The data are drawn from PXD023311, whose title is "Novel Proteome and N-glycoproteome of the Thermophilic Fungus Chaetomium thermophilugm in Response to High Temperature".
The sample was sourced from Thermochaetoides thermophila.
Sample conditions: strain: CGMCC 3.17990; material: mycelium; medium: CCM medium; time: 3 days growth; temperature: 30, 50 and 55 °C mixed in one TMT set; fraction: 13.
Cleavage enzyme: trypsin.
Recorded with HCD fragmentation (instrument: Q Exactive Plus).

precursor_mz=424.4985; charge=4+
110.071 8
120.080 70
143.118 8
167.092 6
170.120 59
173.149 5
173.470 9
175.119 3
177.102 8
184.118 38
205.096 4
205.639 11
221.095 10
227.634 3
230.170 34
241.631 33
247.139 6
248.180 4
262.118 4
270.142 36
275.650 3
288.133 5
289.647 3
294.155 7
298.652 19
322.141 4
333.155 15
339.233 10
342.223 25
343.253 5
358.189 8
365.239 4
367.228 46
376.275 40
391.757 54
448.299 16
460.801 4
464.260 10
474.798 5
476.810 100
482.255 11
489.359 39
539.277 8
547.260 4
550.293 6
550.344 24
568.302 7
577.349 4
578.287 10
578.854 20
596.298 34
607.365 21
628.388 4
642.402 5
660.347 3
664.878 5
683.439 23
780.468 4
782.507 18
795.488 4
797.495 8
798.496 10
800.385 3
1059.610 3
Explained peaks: y1 +K[+229.1629] (376.28), y2 +L (489.36), y3 +H[+57.0215] (683.44), y3++ (342.22), y4 +V (782.51), y4++ (391.76), y5++ +I (448.30), y6++ +G (476.81), y7++ +F (550.34), y8++ +G (578.85), y9++ +G (607.37), y10++ +D (664.88), b1 +[+229.1629]-H (367.23), b1++ (184.12), b2 +D (482.26), b2++ (241.63), b3 +G (539.28), b3++ (270.14), b4 +G (596.30), b4++ (298.65), b6 +FG (800.39), b4-H2O (578.29), b4-H2O++ (289.65), a1 (339.23), a4 (568.30), internal GF-CO (177.10), internal GF (205.10), internal GGF (262.12), internal VH[+57.0215] (294.16), internal GIVH[+57.0215] (464.26), immonium H (110.07), immonium F (120.08), tag ion (230.17)
Best hit: [+229.1629]-HDGGFGIVH[+57.0215]LK[+229.1629]
How sure: fairly high, 90%
Mass error: -1.2 ppm; Matched intensity: 77%; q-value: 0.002; Protein match: 40S ribosomal protein S4 (CTHT_0012920, G0S1A6); Location: 201-211; Species: Chaetomium thermophilum; Residues whose order the peaks leave open: none